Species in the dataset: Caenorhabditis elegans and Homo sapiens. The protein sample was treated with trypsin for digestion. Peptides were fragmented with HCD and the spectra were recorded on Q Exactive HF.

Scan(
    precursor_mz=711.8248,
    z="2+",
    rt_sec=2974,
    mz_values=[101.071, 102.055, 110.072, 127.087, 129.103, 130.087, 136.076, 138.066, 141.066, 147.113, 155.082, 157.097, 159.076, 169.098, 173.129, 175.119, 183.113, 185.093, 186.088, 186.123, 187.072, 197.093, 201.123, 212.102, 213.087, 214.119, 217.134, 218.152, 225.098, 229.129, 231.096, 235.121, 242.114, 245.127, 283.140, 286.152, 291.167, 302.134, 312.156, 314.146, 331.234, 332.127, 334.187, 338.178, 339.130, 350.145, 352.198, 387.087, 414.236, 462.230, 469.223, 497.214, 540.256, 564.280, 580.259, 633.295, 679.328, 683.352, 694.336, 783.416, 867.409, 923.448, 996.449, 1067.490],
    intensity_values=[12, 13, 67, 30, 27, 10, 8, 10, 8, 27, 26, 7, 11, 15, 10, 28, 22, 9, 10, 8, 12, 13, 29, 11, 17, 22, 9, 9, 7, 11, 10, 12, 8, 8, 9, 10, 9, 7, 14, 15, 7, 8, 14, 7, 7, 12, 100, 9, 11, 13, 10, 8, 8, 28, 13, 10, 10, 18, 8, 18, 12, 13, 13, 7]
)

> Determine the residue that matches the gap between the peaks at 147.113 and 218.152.
Between the peaks lies a gap of 71.039, matching alanine (A), for which the residue mass is 71.037.

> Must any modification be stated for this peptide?
The answer is no.

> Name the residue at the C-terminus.
The residue is lysine (K).

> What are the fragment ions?
127.09 = a2, 201.12 = y2-NH3, 147.11 = y1, 129.10 = y1-H2O, 155.08 = b2, 214.12 = a3, 996.45 = y8, 102.06 = immonium E, 867.41 = y7, 130.09 = y1-NH3, 218.15 = y2, 242.11 = b3, 136.08 = immonium Y, 331.23 = y3, 1067.49 = y9, 339.13 = b4-NH3

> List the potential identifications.
GPSNAEYDEELAK
P(correct): 0.99